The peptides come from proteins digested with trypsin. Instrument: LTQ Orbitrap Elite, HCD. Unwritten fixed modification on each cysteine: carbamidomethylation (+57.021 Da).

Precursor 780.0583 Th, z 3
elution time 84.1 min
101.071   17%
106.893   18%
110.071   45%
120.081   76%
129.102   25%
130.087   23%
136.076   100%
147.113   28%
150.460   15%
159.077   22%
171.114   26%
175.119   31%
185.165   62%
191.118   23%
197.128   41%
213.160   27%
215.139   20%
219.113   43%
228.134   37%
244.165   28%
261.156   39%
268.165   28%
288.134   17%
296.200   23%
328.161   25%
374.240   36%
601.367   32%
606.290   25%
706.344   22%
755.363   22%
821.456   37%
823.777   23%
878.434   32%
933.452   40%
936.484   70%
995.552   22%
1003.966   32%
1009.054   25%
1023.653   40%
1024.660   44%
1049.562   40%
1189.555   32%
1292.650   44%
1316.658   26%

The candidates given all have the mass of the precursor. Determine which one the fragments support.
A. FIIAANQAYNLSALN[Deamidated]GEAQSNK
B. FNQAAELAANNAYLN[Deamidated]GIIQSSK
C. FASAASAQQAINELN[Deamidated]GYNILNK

C, sequence FASAASAQQAINELN[Deamidated]GYNILNK.

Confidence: 99%
Peak assignments: 101.071 is imm Q; 120.081 is imm F; 129.102 is y1-H2O; 130.087 is y1-NH3; 136.076 is imm Y; 147.113 is y1; 159.077 is internal AS; 191.118 is a2; 219.113 is b2; 228.134 is internal IN; 244.165 is y4++; 261.156 is y2; 288.134 is b3-H2O; 328.161 is internal AQQ; 374.240 is y3; 601.367 is y5; 606.290 is b7; 821.456 is y7; 933.452 is b10; 936.484 is y8; 1049.562 is y9; 1292.650 is y11